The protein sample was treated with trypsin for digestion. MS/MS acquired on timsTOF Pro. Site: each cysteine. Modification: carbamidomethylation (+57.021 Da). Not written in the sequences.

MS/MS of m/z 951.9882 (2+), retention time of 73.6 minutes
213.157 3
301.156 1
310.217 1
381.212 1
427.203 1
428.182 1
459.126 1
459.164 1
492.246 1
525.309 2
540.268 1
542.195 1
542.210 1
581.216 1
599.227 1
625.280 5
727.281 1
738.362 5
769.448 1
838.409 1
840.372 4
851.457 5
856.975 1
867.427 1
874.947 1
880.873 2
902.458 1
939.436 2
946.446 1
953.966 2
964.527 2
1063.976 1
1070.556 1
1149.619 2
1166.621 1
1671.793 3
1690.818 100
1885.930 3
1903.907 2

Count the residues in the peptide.
17 residues in total.

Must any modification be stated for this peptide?
No, nothing to report.

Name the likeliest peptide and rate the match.
VIPVDDDGQILLDEYAK
Confidence in the match: 99%

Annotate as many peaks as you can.
213.16 -> b2, 310.22 -> b3, 381.21 -> y3, 492.25 -> y4-H2O, 542.21 -> int(PVDDD), 599.23 -> int(PVDDDG), 625.28 -> y5, 738.36 -> y6, 851.46 -> y7, 902.46 -> y16 2+, 939.44 -> b9, 964.53 -> y8, 1149.62 -> y10, 1690.82 -> y15

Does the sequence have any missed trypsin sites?
Missed cleavages: none.

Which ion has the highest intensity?
The peak at m/z 1690.818 belongs to y15, i.e. the last 15 residues (PVDDDGQILLDEYAK), charge 1+.

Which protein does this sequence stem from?
cysteine desulfurase (BKM63_22535, A0A1J7BLW2), residues 381 to 397 (not unique: other genes encoding it, 1).

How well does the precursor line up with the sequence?
The deviation from the calculated m/z of 951.9884 is -0.2 ppm.